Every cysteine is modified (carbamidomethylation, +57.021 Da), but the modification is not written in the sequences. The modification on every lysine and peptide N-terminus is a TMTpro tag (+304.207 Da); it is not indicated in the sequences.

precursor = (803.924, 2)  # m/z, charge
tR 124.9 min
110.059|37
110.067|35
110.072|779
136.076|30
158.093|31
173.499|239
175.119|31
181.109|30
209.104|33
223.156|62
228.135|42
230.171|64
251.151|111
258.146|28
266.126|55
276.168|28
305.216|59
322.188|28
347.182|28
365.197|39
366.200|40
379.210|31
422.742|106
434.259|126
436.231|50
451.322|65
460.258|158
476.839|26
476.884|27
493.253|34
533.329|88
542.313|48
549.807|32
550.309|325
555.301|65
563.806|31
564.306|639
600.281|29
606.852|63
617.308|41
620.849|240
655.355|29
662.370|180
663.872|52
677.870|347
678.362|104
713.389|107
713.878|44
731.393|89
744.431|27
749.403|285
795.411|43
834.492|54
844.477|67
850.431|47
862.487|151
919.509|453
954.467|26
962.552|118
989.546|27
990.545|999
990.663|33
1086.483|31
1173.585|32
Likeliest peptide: EVESIGAHLNAY
Certainty: 0.99
Also possible: nothing close
Molecular formula: C65[13C]7H112N16[15N]2O23; Matched intensity: 75%; Bonds covered: 11 of 11; Source protein: Cytochrome b-c1 complex subunit 1, mitochondrial (Uqcrc1, Q9CZ13); Precursor neutral mass: 1605.833 Da; Residues the ladder does not order: none
Peaks accounted for: [(110.07, "immonium H"), (136.08, "immonium Y"), (181.11, "int. AH-CO"), (209.10, "int. AH"), (223.16, "int. HL-CO"), (228.14, "int. LN"), (251.15, "int. HL"), (258.15, "int. SIG"), (266.13, "int. GAH"), (305.22, "cleaved tag"), (322.19, "int. AHL"), (365.20, "int. HLN"), (379.21, "int. IGAH"), (434.26, "b1"), (436.23, "int. AHLN"), (533.33, "b2"), (555.30, "b8-H2O++"), (564.31, "b8++"), (600.28, "y5-NH3"), (617.31, "y5"), (620.85, "b9++"), (662.37, "b3"), (677.87, "b10++"), (713.39, "b11++"), (731.39, "b4-H2O"), (749.40, "b4"), (795.41, "prec-NH3++"), (834.49, "a5"), (844.48, "b5-H2O"), (862.49, "b5"), (919.51, "b6"), (962.55, "a7"), (990.55, "b7"), (1173.59, "y11")]

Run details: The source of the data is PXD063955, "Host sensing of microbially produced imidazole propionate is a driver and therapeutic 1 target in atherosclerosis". This sample is of Mus musculus origin. Proteins were subjected to digestion with trypsin. Acquired on Orbitrap Fusion with HCD.